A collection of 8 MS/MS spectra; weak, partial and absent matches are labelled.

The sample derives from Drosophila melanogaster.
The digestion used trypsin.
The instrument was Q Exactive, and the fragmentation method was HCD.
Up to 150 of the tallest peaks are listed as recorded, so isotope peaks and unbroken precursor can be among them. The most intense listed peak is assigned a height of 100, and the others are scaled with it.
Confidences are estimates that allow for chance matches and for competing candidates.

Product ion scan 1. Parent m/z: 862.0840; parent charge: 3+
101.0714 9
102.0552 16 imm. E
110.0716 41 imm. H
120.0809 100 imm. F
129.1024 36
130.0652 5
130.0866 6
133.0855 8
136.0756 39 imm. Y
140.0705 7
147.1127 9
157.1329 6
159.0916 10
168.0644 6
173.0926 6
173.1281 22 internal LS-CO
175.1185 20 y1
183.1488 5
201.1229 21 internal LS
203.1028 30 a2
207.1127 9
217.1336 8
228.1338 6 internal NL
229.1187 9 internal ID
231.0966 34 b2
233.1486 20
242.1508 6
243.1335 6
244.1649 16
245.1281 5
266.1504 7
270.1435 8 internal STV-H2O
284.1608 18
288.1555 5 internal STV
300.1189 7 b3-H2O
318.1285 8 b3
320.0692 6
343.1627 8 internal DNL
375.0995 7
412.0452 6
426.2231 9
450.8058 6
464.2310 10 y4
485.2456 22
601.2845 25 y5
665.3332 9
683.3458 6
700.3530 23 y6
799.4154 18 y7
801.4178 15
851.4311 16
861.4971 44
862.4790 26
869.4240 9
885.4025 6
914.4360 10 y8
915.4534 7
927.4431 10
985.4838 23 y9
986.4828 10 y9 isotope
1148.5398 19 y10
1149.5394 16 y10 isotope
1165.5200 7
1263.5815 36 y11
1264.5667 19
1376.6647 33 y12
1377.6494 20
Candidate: TESFDNLLSTVIDYADVVHSMAR at M+1 - 0.95
Elemental formula: C112H175N29O39S | Calculated mass: 2582.2323 Da | Measured neutral mass: 2583.230 Da (M+1 peak)

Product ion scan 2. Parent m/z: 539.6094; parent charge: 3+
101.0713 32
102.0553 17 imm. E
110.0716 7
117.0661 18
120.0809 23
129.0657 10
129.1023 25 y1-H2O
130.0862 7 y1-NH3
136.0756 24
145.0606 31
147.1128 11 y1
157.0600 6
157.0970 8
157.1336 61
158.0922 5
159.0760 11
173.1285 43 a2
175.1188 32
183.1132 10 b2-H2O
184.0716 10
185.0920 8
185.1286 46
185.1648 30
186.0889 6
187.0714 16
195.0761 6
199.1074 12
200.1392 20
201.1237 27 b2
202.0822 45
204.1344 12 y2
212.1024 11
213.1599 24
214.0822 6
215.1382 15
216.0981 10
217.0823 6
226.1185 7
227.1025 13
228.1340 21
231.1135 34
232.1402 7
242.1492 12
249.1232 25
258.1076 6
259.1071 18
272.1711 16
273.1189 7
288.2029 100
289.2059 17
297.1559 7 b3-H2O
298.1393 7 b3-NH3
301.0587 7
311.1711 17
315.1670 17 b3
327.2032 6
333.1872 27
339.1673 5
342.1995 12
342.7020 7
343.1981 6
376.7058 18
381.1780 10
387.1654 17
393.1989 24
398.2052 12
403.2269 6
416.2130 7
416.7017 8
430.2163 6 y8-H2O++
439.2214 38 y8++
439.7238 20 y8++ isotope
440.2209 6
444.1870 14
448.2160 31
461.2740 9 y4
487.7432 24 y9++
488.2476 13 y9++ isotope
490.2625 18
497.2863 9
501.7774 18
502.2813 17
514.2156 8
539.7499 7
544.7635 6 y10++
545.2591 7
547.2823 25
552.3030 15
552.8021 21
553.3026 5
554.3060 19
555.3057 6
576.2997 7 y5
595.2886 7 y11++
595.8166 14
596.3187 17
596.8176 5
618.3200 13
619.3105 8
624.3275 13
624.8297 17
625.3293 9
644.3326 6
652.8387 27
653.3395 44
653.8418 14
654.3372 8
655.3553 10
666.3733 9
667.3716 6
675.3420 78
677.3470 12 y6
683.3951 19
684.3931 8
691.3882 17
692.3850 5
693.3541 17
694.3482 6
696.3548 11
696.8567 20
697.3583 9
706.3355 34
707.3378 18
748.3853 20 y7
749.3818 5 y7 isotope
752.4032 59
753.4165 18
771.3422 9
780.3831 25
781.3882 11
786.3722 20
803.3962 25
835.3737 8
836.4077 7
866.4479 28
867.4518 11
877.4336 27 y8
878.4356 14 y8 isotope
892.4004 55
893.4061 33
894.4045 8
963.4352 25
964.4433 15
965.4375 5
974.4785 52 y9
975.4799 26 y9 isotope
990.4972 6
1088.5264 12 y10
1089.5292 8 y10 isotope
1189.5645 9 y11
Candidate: ISNLTNPEATDKEGK - 0.99
Elemental formula: C67H113N19O27 | Calculated mass: 1615.8053 Da | Mass error: +0.6 ppm | Measured neutral mass: 1615.806 Da | Specificity: one end was not made by the enzyme

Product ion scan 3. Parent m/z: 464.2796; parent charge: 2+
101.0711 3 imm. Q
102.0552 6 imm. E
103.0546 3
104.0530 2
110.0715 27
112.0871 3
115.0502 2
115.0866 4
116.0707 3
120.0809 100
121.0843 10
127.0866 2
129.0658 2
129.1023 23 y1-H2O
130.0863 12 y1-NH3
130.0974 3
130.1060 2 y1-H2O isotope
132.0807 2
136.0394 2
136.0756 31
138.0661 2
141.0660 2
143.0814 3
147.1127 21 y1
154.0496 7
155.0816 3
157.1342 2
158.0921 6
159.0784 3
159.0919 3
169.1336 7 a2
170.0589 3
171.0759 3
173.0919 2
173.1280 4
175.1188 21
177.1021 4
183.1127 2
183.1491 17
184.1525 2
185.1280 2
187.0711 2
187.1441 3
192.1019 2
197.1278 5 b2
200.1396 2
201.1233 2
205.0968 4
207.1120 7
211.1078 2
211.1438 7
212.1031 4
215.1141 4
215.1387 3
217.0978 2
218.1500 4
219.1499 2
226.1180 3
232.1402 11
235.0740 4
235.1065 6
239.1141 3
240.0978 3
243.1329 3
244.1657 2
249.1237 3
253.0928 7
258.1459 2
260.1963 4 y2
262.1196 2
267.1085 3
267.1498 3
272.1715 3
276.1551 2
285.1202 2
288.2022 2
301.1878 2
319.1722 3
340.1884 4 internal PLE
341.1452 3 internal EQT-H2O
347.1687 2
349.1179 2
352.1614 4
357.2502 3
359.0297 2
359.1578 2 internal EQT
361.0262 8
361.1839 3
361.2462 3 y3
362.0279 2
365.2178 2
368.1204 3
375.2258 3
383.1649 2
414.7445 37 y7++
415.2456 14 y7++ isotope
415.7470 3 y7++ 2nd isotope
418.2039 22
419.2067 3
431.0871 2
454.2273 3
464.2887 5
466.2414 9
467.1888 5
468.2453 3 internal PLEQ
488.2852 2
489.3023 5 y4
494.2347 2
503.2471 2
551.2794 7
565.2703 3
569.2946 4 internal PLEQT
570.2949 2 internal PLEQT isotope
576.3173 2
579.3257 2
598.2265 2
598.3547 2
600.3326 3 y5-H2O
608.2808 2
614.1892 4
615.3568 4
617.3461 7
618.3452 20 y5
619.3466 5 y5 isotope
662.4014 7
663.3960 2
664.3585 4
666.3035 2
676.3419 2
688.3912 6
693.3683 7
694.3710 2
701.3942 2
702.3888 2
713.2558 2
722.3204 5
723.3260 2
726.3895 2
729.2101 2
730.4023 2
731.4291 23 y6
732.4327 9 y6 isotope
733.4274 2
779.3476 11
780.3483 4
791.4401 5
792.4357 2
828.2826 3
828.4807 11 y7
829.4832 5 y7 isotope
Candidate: VPLEQTIK - 0.99
Elemental formula: C42H74N10O13 | Calculated mass: 926.5437 Da | Mass error: +1.0 ppm | Measured neutral mass: 926.545 Da | Specificity: one end was not made by the enzyme

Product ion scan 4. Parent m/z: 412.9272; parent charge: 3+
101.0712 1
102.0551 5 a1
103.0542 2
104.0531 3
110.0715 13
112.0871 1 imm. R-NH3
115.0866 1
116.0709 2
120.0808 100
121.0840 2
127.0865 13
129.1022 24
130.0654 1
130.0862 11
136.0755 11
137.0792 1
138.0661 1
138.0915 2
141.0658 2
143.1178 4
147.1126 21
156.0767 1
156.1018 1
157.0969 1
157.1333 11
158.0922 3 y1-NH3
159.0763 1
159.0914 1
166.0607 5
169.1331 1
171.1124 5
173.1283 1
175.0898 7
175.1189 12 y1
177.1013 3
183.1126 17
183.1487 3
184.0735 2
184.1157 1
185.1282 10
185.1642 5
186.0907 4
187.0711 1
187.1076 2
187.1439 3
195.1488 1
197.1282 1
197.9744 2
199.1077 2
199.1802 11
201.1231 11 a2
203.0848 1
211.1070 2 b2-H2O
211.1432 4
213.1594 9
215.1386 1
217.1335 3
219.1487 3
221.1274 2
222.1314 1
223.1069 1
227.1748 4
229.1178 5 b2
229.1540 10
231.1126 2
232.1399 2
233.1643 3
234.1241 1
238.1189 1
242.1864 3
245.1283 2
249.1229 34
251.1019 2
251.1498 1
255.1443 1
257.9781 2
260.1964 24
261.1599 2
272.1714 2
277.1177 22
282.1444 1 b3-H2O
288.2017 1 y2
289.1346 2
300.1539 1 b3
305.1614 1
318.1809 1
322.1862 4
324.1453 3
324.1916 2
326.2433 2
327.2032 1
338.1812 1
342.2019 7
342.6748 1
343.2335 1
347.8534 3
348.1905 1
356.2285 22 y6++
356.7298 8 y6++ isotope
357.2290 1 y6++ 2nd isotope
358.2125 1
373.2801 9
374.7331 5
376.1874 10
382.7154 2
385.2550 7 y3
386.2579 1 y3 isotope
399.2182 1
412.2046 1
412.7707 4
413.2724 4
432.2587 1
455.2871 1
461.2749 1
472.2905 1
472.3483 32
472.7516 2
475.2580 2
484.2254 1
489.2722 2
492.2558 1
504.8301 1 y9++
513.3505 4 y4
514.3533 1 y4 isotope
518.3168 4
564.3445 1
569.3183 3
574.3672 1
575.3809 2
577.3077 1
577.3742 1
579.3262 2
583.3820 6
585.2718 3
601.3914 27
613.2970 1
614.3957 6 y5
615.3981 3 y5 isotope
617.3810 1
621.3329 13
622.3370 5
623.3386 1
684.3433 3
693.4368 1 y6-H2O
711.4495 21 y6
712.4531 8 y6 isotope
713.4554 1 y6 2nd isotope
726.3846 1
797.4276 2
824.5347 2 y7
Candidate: EVAIIPTKPLR - 0.85
Elemental formula: C57H101N15O15 | Calculated mass: 1235.7602 Da | Mass error: -0.3 ppm | Measured neutral mass: 1235.760 Da | Specificity: one end was not made by the enzyme

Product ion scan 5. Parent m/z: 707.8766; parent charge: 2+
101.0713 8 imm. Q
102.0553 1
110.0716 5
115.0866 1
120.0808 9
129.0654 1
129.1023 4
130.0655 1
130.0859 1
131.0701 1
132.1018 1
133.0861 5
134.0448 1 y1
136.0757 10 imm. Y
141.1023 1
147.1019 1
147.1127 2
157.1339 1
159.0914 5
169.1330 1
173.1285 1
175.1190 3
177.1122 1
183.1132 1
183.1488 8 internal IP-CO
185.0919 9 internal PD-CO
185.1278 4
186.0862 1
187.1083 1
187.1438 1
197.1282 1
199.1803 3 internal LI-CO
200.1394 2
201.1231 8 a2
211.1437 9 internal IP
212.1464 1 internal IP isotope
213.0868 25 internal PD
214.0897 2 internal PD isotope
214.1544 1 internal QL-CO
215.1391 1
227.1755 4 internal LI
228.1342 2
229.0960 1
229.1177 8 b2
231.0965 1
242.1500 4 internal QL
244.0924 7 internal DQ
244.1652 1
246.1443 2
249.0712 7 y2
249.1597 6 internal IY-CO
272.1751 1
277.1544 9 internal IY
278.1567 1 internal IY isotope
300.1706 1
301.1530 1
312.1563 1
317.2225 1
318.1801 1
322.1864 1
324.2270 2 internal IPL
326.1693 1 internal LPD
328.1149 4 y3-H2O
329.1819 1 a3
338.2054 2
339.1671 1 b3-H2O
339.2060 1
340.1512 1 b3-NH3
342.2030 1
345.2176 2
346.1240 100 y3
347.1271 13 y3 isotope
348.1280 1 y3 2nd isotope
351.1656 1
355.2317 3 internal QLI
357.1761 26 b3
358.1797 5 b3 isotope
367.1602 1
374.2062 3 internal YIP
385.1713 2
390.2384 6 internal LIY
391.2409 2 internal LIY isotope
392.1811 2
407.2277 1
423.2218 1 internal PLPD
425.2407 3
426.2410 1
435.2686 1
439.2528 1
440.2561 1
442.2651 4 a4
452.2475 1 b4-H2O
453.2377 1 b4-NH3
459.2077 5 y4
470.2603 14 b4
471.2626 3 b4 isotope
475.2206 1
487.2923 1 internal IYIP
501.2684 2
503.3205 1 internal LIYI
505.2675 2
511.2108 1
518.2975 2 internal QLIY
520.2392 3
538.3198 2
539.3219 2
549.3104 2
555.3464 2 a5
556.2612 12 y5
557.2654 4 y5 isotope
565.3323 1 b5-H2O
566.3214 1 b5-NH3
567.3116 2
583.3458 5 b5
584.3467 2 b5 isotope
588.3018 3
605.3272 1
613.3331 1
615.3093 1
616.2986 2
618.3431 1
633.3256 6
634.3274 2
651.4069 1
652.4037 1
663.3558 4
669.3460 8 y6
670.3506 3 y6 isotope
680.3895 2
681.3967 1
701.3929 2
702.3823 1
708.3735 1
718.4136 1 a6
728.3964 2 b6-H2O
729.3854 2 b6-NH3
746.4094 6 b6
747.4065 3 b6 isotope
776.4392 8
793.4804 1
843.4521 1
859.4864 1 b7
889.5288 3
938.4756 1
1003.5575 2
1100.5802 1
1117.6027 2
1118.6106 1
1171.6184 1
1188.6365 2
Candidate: LDQLIYIPLPDD - 0.99
Elemental formula: C66H103N13O21 | Calculated mass: 1413.7391 Da | Mass error: -0.4 ppm | Measured neutral mass: 1413.739 Da | Specificity: one end was not made by the enzyme

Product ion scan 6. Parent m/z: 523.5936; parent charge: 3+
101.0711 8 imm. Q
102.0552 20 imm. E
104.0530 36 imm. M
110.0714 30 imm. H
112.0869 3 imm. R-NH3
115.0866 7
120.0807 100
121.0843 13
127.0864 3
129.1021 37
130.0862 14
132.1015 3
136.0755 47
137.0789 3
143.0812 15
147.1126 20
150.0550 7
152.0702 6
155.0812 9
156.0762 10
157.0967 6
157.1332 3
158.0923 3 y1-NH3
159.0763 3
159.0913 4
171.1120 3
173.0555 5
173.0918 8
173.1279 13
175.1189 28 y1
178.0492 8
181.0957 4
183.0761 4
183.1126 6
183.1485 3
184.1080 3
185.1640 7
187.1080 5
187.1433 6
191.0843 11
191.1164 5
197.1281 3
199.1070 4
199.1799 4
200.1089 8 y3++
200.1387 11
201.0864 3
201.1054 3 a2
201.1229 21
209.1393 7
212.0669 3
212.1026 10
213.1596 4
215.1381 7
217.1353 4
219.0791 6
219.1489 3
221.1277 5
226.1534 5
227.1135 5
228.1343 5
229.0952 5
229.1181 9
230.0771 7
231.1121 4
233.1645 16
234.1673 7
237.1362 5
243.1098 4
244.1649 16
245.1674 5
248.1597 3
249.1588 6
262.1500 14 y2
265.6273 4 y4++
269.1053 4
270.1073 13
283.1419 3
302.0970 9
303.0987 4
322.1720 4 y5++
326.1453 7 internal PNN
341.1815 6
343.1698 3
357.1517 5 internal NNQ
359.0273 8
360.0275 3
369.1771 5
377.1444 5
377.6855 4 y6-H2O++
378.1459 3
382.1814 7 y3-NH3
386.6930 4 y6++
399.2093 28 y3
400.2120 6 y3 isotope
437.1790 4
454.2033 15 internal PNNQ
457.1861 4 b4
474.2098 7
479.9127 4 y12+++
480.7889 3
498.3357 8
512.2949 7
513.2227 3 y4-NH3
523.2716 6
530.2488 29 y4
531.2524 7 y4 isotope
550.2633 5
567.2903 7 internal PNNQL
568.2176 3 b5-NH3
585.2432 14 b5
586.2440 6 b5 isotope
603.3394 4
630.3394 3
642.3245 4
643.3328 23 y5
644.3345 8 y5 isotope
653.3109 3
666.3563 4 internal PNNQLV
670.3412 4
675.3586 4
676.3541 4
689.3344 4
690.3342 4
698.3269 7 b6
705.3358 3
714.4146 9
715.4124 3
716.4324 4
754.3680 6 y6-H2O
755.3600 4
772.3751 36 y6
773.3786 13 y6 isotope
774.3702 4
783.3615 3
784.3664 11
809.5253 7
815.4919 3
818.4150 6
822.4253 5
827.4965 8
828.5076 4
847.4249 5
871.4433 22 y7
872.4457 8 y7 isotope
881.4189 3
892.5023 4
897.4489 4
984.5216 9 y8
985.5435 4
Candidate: MPNNQLVELMHSR - 0.99
Elemental formula: C65H109N21O20S2 | Calculated mass: 1567.7599 Da | Mass error: -0.6 ppm | Measured neutral mass: 1567.759 Da | Specificity: one end was not made by the enzyme

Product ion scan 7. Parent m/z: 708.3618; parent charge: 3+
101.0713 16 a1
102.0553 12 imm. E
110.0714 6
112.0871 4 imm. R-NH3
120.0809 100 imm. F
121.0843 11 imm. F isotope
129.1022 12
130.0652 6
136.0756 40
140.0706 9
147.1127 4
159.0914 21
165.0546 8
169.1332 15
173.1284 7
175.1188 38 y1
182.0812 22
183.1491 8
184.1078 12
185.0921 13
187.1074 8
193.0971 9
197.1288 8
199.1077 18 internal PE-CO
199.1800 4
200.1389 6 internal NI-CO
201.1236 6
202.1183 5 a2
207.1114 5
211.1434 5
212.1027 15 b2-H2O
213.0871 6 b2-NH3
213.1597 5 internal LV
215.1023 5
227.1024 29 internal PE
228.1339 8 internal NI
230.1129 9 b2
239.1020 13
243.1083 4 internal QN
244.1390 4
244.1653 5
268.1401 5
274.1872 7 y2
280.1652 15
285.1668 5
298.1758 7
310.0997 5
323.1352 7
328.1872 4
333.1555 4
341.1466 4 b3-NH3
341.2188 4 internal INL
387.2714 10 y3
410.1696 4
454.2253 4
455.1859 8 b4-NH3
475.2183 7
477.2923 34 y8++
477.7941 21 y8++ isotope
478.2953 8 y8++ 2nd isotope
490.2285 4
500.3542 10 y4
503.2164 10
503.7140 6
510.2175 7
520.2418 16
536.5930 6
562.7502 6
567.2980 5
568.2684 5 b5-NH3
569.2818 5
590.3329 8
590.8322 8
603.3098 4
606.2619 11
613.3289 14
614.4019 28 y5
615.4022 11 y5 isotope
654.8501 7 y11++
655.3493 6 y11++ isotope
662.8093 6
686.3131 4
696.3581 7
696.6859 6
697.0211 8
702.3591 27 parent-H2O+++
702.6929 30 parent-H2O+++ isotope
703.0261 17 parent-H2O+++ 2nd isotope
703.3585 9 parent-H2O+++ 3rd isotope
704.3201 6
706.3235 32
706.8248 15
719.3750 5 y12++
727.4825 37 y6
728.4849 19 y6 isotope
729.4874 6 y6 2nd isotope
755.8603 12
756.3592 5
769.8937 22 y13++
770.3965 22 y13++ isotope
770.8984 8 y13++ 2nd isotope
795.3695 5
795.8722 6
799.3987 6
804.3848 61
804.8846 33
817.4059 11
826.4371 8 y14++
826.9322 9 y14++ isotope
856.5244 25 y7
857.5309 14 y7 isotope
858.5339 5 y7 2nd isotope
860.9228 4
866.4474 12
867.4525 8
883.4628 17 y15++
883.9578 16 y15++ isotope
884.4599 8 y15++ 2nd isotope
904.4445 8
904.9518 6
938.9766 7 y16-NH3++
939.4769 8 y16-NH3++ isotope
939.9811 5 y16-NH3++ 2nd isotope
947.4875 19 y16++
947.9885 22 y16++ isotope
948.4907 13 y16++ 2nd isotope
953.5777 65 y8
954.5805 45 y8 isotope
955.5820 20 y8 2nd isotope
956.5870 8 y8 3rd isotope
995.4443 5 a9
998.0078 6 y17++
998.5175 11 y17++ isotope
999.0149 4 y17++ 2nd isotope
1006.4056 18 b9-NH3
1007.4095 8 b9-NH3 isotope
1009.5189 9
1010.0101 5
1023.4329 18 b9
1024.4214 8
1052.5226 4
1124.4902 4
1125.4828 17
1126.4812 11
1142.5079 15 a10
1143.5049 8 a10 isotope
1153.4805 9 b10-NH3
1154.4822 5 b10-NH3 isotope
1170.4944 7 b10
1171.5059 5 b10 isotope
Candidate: QTQNITEEGFPEINLLVR and a sodium ion in place of a proton (+21.982 Da), position not fixed by the fragments - 0.90
Measured neutral mass: 2122.064 Da

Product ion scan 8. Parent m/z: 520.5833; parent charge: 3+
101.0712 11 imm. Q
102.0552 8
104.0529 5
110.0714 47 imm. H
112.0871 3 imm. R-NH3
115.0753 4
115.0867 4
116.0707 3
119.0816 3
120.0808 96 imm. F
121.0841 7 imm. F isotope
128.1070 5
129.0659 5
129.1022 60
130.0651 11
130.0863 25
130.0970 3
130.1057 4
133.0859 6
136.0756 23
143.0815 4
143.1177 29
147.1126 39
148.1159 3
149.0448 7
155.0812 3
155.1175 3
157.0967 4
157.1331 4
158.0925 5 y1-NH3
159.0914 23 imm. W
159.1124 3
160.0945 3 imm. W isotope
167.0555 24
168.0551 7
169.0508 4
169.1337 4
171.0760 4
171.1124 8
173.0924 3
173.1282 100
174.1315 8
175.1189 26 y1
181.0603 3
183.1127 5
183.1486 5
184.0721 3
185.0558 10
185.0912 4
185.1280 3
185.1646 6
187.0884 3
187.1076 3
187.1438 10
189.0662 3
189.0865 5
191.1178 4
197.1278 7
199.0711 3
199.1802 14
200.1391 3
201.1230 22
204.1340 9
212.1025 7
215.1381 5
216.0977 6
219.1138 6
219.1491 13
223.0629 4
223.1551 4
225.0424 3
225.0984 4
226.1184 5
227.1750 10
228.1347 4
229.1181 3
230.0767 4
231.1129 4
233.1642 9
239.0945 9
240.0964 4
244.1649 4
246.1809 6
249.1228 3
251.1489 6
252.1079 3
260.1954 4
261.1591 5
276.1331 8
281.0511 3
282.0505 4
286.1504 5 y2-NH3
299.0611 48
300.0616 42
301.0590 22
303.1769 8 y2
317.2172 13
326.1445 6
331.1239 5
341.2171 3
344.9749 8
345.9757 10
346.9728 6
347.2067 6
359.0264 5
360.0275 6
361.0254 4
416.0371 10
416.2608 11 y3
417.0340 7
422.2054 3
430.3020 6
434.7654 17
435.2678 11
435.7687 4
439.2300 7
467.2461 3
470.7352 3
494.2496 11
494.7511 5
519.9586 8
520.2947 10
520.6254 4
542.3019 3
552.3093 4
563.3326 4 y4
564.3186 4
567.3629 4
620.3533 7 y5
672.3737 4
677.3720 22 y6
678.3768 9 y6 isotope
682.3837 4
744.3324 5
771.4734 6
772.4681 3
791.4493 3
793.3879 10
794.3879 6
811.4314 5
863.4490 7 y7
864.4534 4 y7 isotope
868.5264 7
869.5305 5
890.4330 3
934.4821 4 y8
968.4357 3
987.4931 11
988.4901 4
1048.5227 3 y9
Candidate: NNGSHNAWGGFIQR at M+2 - 0.50; else NN(deam)GSHNAWGGFIQR at M+1 - 0.30; else N(deam)NGSHNAWGGFIQR at M+1 - 0.10
The 1 Da shift has two readings: isotope or deamidation.
Measured neutral mass: 1558.728 Da (M+2 peak)